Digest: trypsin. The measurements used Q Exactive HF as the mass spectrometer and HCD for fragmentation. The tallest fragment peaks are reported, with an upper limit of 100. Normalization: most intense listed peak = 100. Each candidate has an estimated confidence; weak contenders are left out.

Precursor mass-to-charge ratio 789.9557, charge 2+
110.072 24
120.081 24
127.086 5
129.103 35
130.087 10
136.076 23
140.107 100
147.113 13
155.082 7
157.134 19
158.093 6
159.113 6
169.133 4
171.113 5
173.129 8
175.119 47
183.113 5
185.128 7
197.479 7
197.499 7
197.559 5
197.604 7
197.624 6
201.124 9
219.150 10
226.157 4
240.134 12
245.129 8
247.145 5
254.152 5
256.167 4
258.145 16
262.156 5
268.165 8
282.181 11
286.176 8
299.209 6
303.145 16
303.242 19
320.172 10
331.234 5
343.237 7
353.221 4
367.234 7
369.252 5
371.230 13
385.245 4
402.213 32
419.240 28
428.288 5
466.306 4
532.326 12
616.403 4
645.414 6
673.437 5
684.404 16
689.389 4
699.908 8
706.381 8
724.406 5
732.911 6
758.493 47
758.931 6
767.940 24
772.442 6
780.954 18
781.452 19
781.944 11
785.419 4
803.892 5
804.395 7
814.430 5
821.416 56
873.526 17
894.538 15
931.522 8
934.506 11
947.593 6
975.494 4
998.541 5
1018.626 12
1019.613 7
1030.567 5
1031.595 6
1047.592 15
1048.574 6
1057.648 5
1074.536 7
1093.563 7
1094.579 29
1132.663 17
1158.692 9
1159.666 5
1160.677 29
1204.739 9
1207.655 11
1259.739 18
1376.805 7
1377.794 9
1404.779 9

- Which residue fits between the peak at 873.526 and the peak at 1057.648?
  Gap 184.122: lysine (K) with propionylation, residue mass 184.121.

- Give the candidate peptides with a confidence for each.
  1) YRTTK(prop)DIILPFR 0.90

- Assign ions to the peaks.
  b6 at 821.416, y6 at 758.493, y1 at 175.119, y3-NH3 at 402.213, b9 at 1160.677, y3 at 419.240, imm. F at 120.081, imm. Y at 136.076, p-NH3++ at 781.452, p-H2O++ at 780.954, y10 at 1259.739, y7 at 873.526, b2-NH3 at 303.145, b8 at 1047.592, y6-NH3++ at 371.230, y4 at 532.326, b7 at 934.506, b2 at 320.172, b11 at 1404.779, y9 at 1158.692, internal TK(prop)-H2O at 268.165, internal PF at 245.129, b5 at 706.381, internal TK(prop) at 286.176, y11-NH3++ at 699.908, a11 at 1376.805, b6-NH3 at 804.395, y1-NH3 at 158.093, y5 at 645.414, y8 at 1057.648, b8-NH3 at 1030.567

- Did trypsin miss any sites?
  missed=1; after R2.

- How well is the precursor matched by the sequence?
  The expected m/z is 789.9538, making the error +2.5 ppm.